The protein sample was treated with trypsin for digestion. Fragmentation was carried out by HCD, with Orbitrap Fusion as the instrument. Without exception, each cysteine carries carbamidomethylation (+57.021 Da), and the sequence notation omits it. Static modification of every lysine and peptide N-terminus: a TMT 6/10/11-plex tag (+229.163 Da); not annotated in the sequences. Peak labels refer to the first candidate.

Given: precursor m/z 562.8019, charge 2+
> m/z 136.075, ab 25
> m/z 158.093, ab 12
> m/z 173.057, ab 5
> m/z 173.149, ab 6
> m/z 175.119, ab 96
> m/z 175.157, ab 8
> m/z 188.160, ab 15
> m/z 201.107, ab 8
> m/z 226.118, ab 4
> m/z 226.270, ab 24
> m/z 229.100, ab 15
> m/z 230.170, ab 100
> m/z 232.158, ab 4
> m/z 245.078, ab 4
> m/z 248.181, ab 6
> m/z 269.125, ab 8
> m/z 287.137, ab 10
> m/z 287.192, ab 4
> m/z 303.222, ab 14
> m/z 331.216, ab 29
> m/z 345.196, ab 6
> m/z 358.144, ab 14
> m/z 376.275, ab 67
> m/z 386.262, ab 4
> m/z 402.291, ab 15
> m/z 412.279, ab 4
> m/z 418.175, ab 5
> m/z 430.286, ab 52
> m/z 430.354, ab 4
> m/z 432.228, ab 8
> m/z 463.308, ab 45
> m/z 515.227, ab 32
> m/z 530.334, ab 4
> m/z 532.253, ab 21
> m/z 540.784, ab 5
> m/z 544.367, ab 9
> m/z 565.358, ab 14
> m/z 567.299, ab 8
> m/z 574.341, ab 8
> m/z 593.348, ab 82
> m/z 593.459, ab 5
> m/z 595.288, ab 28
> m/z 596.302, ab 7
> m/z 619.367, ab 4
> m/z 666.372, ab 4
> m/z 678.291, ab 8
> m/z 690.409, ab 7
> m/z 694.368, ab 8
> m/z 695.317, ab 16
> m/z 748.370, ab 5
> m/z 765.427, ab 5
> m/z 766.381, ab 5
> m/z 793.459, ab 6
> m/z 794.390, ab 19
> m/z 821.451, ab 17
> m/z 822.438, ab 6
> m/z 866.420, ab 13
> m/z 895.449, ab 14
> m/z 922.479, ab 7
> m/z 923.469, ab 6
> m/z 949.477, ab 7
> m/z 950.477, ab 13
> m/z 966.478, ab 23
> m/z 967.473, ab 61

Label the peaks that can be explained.
| m/z | ion |
|---|---|
| 175.119 | y1 |
| 532.253 | y4 |
| 695.317 | y5 |
| 794.390 | y6 |
| 331.216 | b1 |
| 430.286 | b2 |
| 593.348 | b3 |
| 690.409 | b4 |
| 821.451 | b5 |
| 950.477 | b6 |
| 158.093 | y1-NH3 |
| 287.137 | y2-NH3 |
| 418.175 | y3-NH3 |
| 515.227 | y4-NH3 |
| 678.291 | y5-NH3 |
| 412.279 | b2-H2O |
| 303.222 | a1 |
| 402.291 | a2 |
| 565.358 | a3 |
| 201.107 | internal PM-CO |
| 229.100 | internal PM |
| 358.144 | internal PME |
| 136.075 | Imm-Y |
| 230.170 | cleaved tag |

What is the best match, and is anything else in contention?
TVYPMER 99%

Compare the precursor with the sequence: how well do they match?
-0.6 ppm, based on a calculated m/z of 562.8022.

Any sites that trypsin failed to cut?
None present.

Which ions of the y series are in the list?
y1, y4, y5 and y6.

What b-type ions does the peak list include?
b1, b2, b3, b4, b5 and b6.